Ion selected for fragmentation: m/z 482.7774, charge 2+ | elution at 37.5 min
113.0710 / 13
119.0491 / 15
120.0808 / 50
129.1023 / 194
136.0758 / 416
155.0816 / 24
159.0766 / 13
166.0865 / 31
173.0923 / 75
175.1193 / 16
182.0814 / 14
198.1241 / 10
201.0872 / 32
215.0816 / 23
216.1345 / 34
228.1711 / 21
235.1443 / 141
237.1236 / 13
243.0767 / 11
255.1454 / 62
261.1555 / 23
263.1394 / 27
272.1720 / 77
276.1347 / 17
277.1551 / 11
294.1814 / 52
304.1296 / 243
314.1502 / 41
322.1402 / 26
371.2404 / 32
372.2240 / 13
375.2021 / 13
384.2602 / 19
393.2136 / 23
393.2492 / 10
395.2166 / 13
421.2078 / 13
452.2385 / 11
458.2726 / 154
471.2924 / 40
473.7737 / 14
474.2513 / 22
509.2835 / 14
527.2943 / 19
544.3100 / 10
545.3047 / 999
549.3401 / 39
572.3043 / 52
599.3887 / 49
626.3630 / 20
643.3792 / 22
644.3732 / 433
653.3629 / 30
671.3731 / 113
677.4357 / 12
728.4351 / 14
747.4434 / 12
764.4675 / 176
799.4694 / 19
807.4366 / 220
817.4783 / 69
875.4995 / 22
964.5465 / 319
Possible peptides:
- AESKGVVKF (prob. 0.99)
Elemental formula: C44H73N11O13 | Intensity explained: 23% | Protein match: Solute carrier family 12 member 2 (SLC12A2, P55011)
Assigned peaks: 120.0808 is imm(F); 166.0865 is y1; 173.0923 is a2; 201.0872 is b2; 237.1236 is b5^2; 277.1551 is y2-17; 294.1814 is y2; 393.2492 is y3; 473.7737 is prec-18^2; 544.3100 is a6; 549.3401 is y5; 572.3043 is b6; 643.3792 is a7; 653.3629 is b7-18; 671.3731 is b7; 677.4357 is y6; 747.4434 is y7-17; 764.4675 is y7; 799.4694 is b8; 875.4995 is y8-18; 964.5465 is prec
Likely interfering peptide: GTYVSSVPR/2 at m/z 483.26, with 159.0766 is b2; 175.1193 is y1; 272.1720 is y2; 322.1402 is b3; 371.2404 is y3; 421.2078 is b4; 458.2726 is y4; 545.3047 is y5; 644.3732 is y6; 807.4366 is y7

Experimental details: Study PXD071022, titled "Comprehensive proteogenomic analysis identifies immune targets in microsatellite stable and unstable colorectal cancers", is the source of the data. The biological material was derived from Homo sapiens. Conditions of this sample: material: primary tumor tissue (sigmoid colon); clinical group: colon adenocarcinoma; extract: HLA class I peptides (W6/32 immunoprecipitation). The samples were not digested with a protease. The peptides were measured on Orbitrap Ascend.